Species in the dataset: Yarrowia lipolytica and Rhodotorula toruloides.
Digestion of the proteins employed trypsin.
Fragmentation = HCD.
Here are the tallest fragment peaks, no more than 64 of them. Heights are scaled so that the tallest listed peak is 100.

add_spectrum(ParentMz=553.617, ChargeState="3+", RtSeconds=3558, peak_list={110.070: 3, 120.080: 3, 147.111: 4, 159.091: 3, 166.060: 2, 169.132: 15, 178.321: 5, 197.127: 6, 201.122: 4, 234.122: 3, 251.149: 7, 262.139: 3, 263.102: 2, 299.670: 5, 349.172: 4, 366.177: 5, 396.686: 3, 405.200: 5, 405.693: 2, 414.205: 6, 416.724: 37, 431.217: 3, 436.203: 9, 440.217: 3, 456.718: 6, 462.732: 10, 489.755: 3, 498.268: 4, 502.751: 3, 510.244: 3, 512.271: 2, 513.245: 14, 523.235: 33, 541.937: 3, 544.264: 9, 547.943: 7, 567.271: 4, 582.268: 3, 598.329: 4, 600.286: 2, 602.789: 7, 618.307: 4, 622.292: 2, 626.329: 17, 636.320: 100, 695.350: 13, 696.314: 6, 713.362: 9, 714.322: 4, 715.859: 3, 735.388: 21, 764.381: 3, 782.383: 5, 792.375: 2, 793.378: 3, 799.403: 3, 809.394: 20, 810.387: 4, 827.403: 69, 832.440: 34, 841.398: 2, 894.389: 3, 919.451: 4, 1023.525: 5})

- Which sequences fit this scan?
  #1 IHDFLSNPVLSSSDK - confident

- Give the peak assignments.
  H immonium at 110.070, F immonium at 120.080, y(1) at 147.111, int(PV-28) at 169.132, int(PV) at 197.127, int(LS) at 201.122, b(2) at 251.149, y(2) at 262.139, int(DF) at 263.102, y(3) at 349.172, b(3) at 366.177, b(7)-18^2+ at 405.200, b(7)-17^2+ at 405.693, b(7)^2+ at 414.205, y(8)^2+ at 416.724, y(4) at 436.203, b(8)^2+ at 462.732, b(9)^2+ at 512.271, b(4) at 513.245, y(5) at 523.235, prec-17^3+ at 547.943, y(6)-18 at 618.307, b(5) at 626.329, y(6) at 636.320, b(6)-18 at 695.350, b(6) at 713.362, y(7) at 735.388, y(14)-18^2+ at 764.381, b(7)-18 at 809.394, b(7) at 827.403, y(8) at 832.440, b(9) at 1023.525

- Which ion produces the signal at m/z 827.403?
  m/z 827.403 is b(7): the first 7 residues (IHDFLSN), charge 1+.

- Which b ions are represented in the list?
  b2, b3, b4, b5, b6, b7, b8 and b9.

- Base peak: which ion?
  You are looking at y(6) at m/z 636.320, which corresponds to the last 6 residues (LSSSDK), charge 1+.

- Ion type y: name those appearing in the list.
  y1, y2, y3, y4, y5, y6, y7 and y8.